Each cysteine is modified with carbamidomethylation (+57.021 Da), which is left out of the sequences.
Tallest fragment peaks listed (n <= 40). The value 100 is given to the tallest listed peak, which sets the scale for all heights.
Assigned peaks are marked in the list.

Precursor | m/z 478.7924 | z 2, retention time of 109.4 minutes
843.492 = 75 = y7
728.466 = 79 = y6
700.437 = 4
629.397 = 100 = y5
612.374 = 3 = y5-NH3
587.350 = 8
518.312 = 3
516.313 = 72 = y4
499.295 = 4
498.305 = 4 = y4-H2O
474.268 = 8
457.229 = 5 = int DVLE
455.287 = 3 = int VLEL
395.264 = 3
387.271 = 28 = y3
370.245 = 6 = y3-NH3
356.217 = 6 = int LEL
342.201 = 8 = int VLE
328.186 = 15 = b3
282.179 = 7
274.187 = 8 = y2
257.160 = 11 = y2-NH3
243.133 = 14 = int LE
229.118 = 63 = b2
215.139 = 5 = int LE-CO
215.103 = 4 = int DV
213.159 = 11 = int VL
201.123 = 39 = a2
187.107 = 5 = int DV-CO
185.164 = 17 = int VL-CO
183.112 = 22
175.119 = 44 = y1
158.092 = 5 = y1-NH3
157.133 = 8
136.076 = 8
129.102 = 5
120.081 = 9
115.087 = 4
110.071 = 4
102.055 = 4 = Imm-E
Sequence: LDVLELVR (prob. 99%)
Mods: none
Monoisotopic mass: 955.5702 Da
Precursor error: +0.0 ppm
Explained intensity: 87%
Backbone bonds with an ion: 7 of 7
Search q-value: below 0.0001
Protein: ABC-type dipeptide/oligopeptide/nickel transport system, substrate binding protein (dppA, Q1LEI6)
Protein positions: 287-294
Species: Cupriavidus metallidurans
Neutral mass: 955.570 Da

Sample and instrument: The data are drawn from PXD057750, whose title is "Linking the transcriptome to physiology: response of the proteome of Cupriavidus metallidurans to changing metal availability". Material from Cupriavidus metallidurans CH34 was analysed. Ultrasonication, ultracentrifugation into soluble and membrane fractions, SP3 digestion with trypsin/Lys-C, C18 cleanup; 180 min nanoLC gradient, Orbitrap Exploris 480 with FAIMS, label-free. Sample details: medium: Tris-buffered mineral salt medium with sodium gluconate. Protease for the digest: trypsin. MS2 spectra: HCD, acquired on Orbitrap Exploris 480.